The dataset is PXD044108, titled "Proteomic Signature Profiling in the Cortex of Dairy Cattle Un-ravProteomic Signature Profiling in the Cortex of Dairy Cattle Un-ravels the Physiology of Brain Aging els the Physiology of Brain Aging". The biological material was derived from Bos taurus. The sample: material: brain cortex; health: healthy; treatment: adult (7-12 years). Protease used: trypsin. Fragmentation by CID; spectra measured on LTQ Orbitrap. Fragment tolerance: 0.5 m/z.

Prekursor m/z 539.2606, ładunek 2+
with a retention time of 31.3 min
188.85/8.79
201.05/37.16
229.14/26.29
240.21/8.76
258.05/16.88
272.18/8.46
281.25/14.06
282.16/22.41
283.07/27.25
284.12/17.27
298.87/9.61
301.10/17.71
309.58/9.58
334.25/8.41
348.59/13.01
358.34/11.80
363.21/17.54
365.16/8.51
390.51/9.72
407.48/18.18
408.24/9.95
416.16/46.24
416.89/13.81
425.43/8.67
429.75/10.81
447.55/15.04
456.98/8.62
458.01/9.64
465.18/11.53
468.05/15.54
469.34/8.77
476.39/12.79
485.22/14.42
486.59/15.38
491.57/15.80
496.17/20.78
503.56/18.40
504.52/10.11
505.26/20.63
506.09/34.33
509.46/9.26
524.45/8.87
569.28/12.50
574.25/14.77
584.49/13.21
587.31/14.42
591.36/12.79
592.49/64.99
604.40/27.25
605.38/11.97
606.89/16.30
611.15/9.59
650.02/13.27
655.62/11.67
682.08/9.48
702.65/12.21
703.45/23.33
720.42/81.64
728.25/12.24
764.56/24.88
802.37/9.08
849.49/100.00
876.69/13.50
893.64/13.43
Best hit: DLEQTQSEK 99%
Modifications: none | Elemental formula: C43H72N12O20 | Theoretical neutral mass: 1076.4986 Da | Explained intensity: 33% | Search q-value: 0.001 | Source protein: Unconventional myosin-Va (MYO5A, G3MZH3) | Species: Bos taurus | Stretches of unproven order: D1-L2, E8-K9
Peak labels: 363.21 is y3, 592.49 is y5, 720.42 is y6, 849.49 is y7, 425.43 is y7^2, 229.14 is b2, 358.34 is b3, 587.31 is b5, 802.37 is b7, 469.34 is b4-NH3, 569.28 is b5-H2O, 201.05 is a2